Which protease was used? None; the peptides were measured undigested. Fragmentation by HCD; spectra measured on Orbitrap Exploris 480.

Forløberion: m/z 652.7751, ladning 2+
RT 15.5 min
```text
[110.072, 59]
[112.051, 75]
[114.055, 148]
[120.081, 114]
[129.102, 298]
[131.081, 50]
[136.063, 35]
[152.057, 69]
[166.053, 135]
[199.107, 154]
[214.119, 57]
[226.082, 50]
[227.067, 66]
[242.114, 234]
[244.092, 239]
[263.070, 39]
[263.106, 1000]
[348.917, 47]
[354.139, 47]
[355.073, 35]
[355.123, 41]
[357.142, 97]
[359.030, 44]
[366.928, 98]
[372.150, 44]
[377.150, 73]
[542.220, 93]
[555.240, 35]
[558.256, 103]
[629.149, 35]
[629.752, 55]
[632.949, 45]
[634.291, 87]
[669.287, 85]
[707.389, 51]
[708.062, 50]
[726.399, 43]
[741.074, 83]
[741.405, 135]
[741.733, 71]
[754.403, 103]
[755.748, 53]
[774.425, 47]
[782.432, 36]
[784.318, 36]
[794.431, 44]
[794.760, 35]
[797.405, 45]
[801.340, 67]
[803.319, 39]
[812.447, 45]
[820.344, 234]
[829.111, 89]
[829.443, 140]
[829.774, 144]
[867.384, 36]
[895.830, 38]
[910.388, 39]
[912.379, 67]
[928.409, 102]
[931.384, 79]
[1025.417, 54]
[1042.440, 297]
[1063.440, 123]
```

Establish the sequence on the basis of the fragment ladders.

Neutral mass 1303.536 Da (precursor m/z 652.7751, 2+).

With water plus a proton (19.018) as the starting point, the y ladder from the C-terminus reads:
y1 166.053: +147.035 = M(+15.99)
y2 263.106: +97.053 = P
y3 377.150: +114.044 = N
y5 634.291: +257.141 = possibly E + K, or R + T
y7 820.344: +186.053 = possibly A + D, or E + G
y9 1063.440: +243.096 = possibly D + Q, or E + N, or G + W
From the last y ion up to MH+: 241.10 = a gap, left open

b series, N-terminal end first, starting from the mass of a proton (1.007):
b1 114.055: +113.048 = A with the terminal +42.01
b2 242.114: +128.059 = Q
b3 357.142: +115.028 = D
b5 542.220: +185.078 = possibly A + N, or G + Q
b? 928.409: +386.189 = a gap, left open
b? 1042.440: +114.031 = N
From the final b ion to the whole peptide (MH+ minus water): 244.09 = possibly M(+15.99) + P

Given the precursor mass, the b ion at 357.142 and the y ion at 820.344 break bonds that are 128.06 apart: Q
Given the precursor mass, the b ion at 542.220 and the y ion at 820.344 break bonds that are 57.01 apart: G
Given the precursor mass, the b ion at 542.220 and the y ion at 634.291 break bonds that are 129.04 apart: E

Together the steps give [Acetyl]-AQDQGE{257.141}NPM[Oxidation], with each open stretch written as its mass.

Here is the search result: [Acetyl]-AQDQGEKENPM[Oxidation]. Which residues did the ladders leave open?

Gap 257.141 -> KE (257.138)
The peptide's calculated mass is 1303.535 Da.

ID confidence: almost certain, 99%
Peak assignments: {"y(1)": 166.053, "y(2)": 263.106, "y(3)": 377.150, "y(5)": 634.291, "y(7)": 820.344, "y(9)": 1063.440, "b(1)": 114.055, "b(2)": 242.114, "b(3)": 357.142, "b(5)": 542.220, "b(8)": 928.409, "b(9)": 1042.440, "y(2)-CH4SO": 199.107, "y(7)-NH3": 803.319, "y(8)-NH3": 931.384, "b(8)-H2O": 910.388, "b(9)-NH3": 1025.417, "a(2)": 214.119, "internal-QD": 244.092, "internal-QDQ": 372.150}